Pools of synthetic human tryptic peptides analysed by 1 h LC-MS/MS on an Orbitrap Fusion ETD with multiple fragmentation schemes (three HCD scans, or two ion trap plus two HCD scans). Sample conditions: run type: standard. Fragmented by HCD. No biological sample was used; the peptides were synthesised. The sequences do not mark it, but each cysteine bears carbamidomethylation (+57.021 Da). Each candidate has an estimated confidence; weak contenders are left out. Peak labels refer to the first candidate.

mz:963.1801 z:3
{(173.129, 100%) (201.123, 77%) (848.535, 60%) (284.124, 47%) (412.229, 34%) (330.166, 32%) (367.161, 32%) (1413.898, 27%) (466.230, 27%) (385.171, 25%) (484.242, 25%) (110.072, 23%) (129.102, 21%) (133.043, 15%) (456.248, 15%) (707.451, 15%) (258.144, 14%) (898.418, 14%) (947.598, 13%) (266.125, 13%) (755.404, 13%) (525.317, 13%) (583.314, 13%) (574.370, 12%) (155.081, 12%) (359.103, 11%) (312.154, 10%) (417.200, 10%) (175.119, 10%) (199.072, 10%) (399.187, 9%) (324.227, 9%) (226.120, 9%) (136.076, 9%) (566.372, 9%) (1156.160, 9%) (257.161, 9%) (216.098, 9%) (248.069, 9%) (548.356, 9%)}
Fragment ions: {"y3 +HQK": 412.23, "y4 +L": 525.32, "y7 +PLL": 848.54, "y8 +V": 947.60, "y13": 1413.90, "y13^2": 707.45, "y22^2": 1156.16, "b2 +SL": 201.12, "b3 +E": 330.17, "b4 +S": 417.20, "y1-H2O": 129.10, "y2-H2O": 257.16, "y2-NH3": 258.14, "b3-H2O": 312.15, "b4-H2O": 399.19, "a2": 173.13, "internal PG": 155.08, "internal PAG": 226.12, "internal SC": 248.07, "internal HQ": 266.13, "internal PGE": 284.12, "internal PLL": 324.23, "internal PGET": 385.17, "internal PGETV": 484.24, "internal PLLLH": 574.37, "immonium H": 110.07, "immonium C(cam)": 133.04}
Peptide candidates: {"SLESCPGETVVAEDPAGLKVPLLLHQK": 0.90}
Monoisotopic mass: 2886.5161 Da
Precursor mass error: +0.8 ppm
Intensity explained: 78%